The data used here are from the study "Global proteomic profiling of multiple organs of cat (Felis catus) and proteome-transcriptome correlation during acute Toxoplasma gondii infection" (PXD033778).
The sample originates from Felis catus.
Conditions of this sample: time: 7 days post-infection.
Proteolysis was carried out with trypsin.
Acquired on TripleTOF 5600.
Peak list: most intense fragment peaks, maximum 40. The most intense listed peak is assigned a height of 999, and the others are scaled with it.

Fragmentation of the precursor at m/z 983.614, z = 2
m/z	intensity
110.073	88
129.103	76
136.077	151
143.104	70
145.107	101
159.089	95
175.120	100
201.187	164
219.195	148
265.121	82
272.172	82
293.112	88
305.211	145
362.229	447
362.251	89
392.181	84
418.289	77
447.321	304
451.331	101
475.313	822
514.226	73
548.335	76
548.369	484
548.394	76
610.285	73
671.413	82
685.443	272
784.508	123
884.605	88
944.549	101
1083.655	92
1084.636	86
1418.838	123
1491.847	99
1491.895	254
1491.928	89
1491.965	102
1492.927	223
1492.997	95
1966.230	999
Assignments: 110.073 imm(H), 305.211 cleaved tag, 362.229 b1, 447.321 a2, 475.313 b2, 548.369 y2, 685.443 y3, 784.508 b5, 1083.655 y7, 1491.928 y11, 1966.230 p
Match: (+304.21)-GIPVLVGLLDHPK(+304.21)
Confidence in the match: confident
Mods: an iTRAQ 8-plex tag on the N-terminus and an iTRAQ 8-plex tag on K13 | Chemical formula: C78[13C]14H156N22[15N]2O22 | Calculated mass: 1965.2236 Da | Explained intensity: 56% | Protein match: Catenin delta 1 (CTNND1, A0ABI8A0H2) | Location: 409-421 | Organism: Felis catus